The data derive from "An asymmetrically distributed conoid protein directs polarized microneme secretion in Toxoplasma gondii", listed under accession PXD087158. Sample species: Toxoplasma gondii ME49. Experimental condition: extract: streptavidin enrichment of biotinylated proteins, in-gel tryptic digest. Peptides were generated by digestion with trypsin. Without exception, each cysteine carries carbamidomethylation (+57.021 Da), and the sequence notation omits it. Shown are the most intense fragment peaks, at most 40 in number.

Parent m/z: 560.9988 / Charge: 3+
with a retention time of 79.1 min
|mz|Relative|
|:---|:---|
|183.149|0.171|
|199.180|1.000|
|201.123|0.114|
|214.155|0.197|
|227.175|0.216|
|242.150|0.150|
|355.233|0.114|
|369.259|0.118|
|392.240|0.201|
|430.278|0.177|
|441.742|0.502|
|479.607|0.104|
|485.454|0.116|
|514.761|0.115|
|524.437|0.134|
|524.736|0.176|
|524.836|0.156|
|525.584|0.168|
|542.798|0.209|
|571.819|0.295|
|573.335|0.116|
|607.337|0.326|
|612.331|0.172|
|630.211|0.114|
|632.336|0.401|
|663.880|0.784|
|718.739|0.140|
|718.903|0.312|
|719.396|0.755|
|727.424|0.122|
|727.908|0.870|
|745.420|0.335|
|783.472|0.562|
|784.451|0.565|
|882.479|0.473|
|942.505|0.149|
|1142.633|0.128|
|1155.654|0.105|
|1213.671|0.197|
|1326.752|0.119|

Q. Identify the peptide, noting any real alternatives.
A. LLQLAFLHISDALAR, 99%

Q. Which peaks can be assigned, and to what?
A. 199.180 [a2], 727.908 [y13++], 663.880 [y12++], 719.396 [y13-NH3++], 784.451 [y14++], 441.742 [y8++], 882.479 [y8], 632.336 [y6], 745.420 [y7], 607.337 [y11++], 718.903 [y13-H2O++], 571.819 [y10++], 227.175 [b2], 1213.671 [y11], 214.155 [int LQ-CO], 430.278 [y4], 242.150 [int LQ], 1142.633 [y10], 1326.752 [y12], 355.233 [b3], 201.123 [int IS]